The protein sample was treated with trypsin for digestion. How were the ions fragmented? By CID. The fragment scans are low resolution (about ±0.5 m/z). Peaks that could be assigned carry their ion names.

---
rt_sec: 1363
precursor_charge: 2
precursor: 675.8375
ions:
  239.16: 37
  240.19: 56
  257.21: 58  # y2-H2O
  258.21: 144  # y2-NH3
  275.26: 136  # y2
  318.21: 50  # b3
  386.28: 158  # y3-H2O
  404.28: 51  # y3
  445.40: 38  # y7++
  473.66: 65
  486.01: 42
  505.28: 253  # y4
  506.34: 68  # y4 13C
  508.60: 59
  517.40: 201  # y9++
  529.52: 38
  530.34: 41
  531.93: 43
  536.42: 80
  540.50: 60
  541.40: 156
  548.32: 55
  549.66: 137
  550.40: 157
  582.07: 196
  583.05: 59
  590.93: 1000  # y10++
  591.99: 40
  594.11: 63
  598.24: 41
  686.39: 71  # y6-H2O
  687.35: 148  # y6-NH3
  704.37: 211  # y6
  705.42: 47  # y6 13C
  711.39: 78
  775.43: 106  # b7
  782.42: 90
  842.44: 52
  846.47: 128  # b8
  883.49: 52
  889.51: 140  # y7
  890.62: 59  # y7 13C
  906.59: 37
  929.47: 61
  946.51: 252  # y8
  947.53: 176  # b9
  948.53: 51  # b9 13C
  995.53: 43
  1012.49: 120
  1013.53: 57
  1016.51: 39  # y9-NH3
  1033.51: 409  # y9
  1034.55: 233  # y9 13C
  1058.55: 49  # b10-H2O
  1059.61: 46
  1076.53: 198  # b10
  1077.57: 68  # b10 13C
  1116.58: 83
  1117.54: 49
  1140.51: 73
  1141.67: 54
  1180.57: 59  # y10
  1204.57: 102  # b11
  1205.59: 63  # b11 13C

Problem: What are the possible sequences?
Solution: GIM(+15.99)SGK(+57.02)QATEQK 90%

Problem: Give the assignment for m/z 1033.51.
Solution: The signal at m/z 1033.51 is annotated y9: the last 9 residues (SGKQATEQK), charge 1+.

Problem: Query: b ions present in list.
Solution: b3, b7, b8, b9, b10 and b11.

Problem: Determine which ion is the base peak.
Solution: m/z 590.93 is labelled y10++, which refers to the last 10 residues (MSGKQATEQK), charge 2+.